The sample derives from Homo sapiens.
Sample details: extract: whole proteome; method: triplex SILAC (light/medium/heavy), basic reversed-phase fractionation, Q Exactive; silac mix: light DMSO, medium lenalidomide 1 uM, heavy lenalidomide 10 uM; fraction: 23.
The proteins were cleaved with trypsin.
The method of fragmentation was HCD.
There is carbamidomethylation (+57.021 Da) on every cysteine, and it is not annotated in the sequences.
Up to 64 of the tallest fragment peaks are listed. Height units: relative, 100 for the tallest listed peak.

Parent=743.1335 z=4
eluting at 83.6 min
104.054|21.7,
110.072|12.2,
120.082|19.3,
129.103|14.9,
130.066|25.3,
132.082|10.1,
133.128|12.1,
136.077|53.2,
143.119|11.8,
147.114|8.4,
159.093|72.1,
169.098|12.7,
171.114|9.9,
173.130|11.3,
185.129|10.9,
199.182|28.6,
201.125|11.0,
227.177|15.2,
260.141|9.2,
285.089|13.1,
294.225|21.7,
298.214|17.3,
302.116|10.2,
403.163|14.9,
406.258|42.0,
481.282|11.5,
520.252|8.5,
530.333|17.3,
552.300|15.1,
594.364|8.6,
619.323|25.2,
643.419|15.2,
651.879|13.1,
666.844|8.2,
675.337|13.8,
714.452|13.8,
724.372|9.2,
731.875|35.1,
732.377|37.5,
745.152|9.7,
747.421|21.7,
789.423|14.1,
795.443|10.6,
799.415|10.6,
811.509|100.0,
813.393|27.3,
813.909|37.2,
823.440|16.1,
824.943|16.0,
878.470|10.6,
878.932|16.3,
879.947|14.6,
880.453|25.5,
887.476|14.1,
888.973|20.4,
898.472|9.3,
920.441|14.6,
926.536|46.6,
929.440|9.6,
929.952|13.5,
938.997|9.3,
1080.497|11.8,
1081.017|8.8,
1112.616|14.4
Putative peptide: FRSEVKPTASDMLYMTWDPALAQIAK 99%
Chemical formula: C134H209N33O39S2
Monoisotopic mass: 2968.4827 Da
Protein: Glioma pathogenesis-related protein 1 (GLIPR1, P48060)
Location: 44-69
Protein's organism: Homo sapiens
Stretches of unproven order: F1-E4, P7-S10, D11-M12, Y14-M15, A22-A25
Assigned peaks: y1 = 147.114, y5 = 530.333, y6 = 643.419, y7 = 714.452, y8 = 811.509, y8^2 = 406.258, y9 = 926.536, y10 = 1112.616, b4 = 520.252, b5 = 619.323, b6 = 747.421, b10^2 = 552.300, b12^2 = 675.337, b13^2 = 731.875, b15^2 = 878.932, y1-H2O = 129.103, y2-NH3 = 201.125, b16-H2O^2 = 920.441, int(PA) = 169.098, int(AL) = 185.129, int(WD) = 302.116, int(TWD) = 403.163, int(PALAQ) = 481.282, int(PALAQI) = 594.364, imm. M = 104.054, imm. F = 120.082, imm. Y = 136.077, imm. W = 159.093, b13^2 13C = 732.377